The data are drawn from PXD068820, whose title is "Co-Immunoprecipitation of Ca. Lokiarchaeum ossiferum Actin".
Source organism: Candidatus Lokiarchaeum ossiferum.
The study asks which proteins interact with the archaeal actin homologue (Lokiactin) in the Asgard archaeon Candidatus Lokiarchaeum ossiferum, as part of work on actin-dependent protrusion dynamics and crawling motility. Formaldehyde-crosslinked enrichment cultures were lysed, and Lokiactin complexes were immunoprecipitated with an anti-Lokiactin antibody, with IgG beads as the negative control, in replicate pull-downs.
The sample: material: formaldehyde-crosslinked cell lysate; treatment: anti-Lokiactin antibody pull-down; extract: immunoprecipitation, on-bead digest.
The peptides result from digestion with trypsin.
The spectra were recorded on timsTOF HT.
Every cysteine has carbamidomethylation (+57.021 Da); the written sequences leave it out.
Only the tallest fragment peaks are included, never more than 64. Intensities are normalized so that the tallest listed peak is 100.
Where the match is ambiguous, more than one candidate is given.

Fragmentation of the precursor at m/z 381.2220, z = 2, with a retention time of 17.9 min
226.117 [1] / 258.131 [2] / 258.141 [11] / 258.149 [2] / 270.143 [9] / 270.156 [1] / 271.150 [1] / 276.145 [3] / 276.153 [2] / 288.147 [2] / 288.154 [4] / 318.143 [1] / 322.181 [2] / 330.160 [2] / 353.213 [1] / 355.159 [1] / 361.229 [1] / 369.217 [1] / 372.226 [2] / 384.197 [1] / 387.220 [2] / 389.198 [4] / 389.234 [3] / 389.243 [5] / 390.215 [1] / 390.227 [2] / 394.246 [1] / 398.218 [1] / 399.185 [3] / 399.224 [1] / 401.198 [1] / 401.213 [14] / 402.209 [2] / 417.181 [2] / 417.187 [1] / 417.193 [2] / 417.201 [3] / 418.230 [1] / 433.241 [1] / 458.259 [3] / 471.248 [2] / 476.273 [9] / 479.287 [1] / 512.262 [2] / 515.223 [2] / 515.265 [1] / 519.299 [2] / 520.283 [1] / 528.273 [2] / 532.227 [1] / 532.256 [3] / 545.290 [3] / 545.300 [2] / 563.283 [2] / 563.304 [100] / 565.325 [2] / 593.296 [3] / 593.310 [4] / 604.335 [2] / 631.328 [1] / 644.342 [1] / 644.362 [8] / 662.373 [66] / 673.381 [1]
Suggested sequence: VVSSLEK, confident
Modifications: none | Calculated monoisotopic mass: 760.4331 Da | Protein's organism: Candidatus Lokiarchaeum | Observed mass: 760.429 Da
Identified fragments: {"y5": 563.304, "y6": 662.373, "y4": 476.273, "int(SSL-18)": 270.143, "y6-18": 644.362, "y3": 389.243, "int(SSL)": 288.154, "y5-18": 545.290, "y4-18": 458.259, "int(SSLE)": 417.201, "y2-18": 258.149, "y2": 276.153}